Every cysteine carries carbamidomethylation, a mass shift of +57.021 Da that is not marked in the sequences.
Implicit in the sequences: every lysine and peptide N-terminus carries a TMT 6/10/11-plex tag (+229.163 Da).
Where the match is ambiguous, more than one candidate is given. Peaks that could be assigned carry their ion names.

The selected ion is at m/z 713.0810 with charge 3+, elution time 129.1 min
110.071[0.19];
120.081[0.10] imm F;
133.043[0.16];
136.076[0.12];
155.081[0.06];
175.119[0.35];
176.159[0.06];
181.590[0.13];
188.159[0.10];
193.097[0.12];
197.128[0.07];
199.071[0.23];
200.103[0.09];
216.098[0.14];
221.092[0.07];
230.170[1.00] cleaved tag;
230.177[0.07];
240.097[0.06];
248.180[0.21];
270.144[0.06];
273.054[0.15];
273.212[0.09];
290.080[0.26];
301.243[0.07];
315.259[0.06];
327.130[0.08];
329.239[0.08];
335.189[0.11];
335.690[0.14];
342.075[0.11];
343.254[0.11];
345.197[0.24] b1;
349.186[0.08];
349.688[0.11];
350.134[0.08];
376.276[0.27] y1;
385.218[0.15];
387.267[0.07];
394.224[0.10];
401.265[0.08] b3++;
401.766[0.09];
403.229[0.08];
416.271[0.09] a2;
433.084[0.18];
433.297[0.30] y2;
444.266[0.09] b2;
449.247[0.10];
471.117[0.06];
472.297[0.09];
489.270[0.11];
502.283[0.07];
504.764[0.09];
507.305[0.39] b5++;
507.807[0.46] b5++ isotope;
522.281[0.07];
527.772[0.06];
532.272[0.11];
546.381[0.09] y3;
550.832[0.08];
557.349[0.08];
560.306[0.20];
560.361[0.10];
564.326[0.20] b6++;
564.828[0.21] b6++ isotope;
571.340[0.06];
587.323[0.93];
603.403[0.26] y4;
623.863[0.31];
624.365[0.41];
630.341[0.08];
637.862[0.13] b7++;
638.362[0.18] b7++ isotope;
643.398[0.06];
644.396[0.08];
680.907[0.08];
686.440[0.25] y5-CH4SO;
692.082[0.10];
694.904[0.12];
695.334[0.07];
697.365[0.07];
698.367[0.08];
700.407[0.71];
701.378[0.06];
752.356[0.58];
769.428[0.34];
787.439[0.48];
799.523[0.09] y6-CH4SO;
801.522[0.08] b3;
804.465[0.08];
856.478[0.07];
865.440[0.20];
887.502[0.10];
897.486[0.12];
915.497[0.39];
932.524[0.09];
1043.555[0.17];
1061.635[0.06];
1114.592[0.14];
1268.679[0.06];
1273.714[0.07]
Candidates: {"DVKPDNFLM(+15.99)GLGK": "99%"}
Elemental formula: C88[13C]12H164N19[15N]3O26S; Theoretical neutral mass: 2136.2221 Da; Precursor error: -0.5 ppm; Matched intensity: 27%; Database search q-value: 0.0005; Precursor neutral mass: 2136.221 Da

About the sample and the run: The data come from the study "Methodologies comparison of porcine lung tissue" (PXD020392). Source species: Sus scrofa domesticus. The sample: material: lung tissue; tmt mix: control and hydrogen sulfide inhalation lung samples; fraction: fraction 4. Digestion: trypsin. Fragment spectra were generated by HCD and measured on Orbitrap Fusion Lumos.